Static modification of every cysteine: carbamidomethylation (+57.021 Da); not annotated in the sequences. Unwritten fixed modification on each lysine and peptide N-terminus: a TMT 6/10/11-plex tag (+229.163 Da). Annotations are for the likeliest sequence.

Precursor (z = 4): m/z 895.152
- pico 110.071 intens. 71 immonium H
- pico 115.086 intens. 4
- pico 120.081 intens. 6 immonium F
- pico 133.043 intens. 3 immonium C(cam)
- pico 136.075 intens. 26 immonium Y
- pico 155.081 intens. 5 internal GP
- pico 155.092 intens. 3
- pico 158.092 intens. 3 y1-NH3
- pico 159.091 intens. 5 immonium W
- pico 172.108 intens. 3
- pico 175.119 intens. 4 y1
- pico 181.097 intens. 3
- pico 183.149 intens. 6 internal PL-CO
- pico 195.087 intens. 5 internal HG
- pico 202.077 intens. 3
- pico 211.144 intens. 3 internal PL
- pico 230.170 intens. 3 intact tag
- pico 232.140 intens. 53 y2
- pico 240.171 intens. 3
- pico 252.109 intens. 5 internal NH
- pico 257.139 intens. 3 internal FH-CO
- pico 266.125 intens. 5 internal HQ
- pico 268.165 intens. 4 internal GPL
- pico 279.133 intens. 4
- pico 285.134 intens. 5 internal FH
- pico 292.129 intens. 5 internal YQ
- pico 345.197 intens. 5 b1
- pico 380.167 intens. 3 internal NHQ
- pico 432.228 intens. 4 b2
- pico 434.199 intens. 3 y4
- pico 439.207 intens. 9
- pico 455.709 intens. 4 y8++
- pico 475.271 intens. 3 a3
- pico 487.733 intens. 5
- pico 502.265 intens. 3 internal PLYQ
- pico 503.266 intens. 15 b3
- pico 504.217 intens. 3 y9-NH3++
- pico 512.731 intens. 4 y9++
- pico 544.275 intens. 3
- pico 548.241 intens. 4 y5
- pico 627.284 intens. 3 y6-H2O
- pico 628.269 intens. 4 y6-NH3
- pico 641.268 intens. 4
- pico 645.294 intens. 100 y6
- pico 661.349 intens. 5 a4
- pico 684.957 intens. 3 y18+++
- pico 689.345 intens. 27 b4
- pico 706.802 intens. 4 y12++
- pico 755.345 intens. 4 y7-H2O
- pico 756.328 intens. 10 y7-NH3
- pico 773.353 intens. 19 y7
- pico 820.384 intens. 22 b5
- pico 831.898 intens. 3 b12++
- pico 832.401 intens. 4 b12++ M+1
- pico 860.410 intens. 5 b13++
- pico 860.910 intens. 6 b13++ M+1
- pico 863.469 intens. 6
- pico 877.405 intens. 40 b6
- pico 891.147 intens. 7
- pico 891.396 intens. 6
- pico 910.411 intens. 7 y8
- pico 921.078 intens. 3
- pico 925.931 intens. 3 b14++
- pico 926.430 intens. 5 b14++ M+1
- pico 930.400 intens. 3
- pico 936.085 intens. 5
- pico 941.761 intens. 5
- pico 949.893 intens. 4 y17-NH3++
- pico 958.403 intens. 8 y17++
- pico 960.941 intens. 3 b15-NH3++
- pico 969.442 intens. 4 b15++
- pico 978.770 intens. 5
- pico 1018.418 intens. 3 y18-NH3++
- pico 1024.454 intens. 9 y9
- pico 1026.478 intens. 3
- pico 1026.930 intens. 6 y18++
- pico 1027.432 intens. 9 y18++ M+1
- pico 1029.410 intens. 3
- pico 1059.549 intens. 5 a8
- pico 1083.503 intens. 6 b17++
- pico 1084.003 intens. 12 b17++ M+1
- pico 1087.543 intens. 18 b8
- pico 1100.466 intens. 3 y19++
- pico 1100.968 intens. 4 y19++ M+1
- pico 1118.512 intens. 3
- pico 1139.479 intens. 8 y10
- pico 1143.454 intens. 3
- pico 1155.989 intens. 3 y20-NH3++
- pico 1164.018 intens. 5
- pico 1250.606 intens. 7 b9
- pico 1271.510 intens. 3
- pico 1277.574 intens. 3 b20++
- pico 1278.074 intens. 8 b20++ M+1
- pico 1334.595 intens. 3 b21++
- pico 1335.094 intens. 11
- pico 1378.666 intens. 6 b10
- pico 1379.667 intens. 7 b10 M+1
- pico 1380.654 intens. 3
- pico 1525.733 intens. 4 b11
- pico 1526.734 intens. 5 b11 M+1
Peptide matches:
1. DSAWMGPLYQFHGMSIDCIDNHQPNSDGR (prob. 99%)
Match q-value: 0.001 | Observed mass: 3576.579 Da

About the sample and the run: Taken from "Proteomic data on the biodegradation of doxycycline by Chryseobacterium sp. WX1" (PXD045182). Organism(s): Chryseobacterium sp. P567. Sample details: strain: WX1; material: cells; time: 24 h; medium: doxycycline degradation medium. Digestion of the proteins employed trypsin. Fragment spectra were generated by HCD and measured on Orbitrap Exploris 480.